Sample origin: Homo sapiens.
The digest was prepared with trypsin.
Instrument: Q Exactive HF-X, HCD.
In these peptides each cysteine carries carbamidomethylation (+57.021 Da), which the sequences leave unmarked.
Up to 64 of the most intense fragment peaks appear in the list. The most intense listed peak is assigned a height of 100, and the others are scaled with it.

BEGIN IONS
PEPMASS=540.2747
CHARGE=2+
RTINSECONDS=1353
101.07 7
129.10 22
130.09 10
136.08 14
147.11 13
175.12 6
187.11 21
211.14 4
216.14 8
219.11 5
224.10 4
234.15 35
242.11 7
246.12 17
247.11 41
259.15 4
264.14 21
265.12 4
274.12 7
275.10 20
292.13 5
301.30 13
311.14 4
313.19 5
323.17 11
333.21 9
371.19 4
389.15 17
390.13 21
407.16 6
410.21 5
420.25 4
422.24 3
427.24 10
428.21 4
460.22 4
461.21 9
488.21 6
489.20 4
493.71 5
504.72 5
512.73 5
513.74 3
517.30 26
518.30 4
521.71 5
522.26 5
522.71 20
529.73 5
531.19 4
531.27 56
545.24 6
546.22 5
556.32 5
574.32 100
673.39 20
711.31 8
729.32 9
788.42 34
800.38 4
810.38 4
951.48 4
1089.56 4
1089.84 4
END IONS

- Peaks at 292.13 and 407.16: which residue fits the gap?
  Observed difference: 115.03. Matching residue: asparagine (N) with deamidation. Residue mass: 115.03.

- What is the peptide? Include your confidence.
  QYN[Deamidated]VGPSVSK
ID confidence: near certain

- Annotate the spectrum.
  101.07 a1, 129.10 y1-H2O, 130.09 y1-NH3, 136.08 immonium Y, 147.11 y1, 187.11 internal SV, 216.14 y2-H2O, 224.10 internal GPS-H2O, 234.15 y2, 242.11 internal GPS, 259.15 y5++, 264.14 a2, 274.12 b2-H2O, 275.10 b2-NH3, 292.13 b2, 333.21 y3, 371.19 internal PSVS, 389.15 b3-H2O, 390.13 b3-NH3, 407.16 b3, 420.25 y4, 488.21 b4-H2O, 489.20 b4-NH3, 517.30 y5, 531.27 precursor-H2O++, 545.24 b5-H2O, 546.22 b5-NH3, 574.32 y6, 673.39 y7, 729.32 b7-H2O, 788.42 y8, 951.48 y9

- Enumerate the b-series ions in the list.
  b2 and b3.

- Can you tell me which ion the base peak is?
  The identity of the m/z 574.32 peak is y6: the last 6 residues (GPSVSK), charge 1+.

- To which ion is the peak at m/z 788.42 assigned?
  m/z 788.42 = y8; the last 8 residues (NVGPSVSK), charge 1+.

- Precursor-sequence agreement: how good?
  Calc. m/z 540.2720, error +5.0 ppm.